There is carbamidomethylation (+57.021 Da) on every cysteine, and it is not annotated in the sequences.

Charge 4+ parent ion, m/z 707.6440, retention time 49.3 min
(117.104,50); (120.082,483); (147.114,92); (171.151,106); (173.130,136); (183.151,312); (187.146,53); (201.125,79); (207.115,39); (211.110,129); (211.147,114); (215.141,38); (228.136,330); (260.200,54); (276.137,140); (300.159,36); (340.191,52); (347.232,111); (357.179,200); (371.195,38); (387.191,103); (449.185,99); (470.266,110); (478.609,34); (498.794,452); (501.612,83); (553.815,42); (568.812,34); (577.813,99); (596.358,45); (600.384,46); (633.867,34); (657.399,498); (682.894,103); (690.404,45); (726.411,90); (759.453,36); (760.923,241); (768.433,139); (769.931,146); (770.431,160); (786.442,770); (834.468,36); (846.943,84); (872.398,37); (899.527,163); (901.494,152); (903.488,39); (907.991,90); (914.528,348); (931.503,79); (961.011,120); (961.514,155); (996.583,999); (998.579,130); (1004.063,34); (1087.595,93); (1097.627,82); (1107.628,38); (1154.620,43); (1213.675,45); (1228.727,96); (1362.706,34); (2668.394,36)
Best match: VQELFQRPVLTASSFQPIEGGPVSLK
Estimated probability: 90%
Modifications: none | Formula: C129H207N33O38 | Mass error: +6.7 ppm | Cleavages seen: 12 of 25 | Order taken from the database: V1-Q2, F5-R7, P8-V9, L10-Q16, G20-V23
Fragment assignments:
120.08,immonium F
147.11,y1
173.13,int. SL-CO
183.15,int. PI-CO
201.13,int. SL
211.11,b2-NH3
211.15,int. PI
215.14,y4-NH3(2+)
228.14,b2
260.20,y2
276.14,int. FQ
300.16,int. IEG
340.19,int. PIE
347.23,y3
357.18,b3
371.20,int. QEL
470.27,b4
498.79,y10(2+)
553.82,y11-H2O(2+)
657.40,y7
682.89,b12-H2O(2+)
726.41,b13-H2O(2+)
768.43,y8-H2O
769.93,b14-H2O(2+)
770.43,b14-H2O(2+)+i
786.44,y8
899.53,y9
901.49,b7
907.99,b16-NH3(2+)
996.58,y10
1097.63,b9

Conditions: Species of origin: Homo sapiens. The protein sample was treated with trypsin for digestion. Fragmentation used: HCD.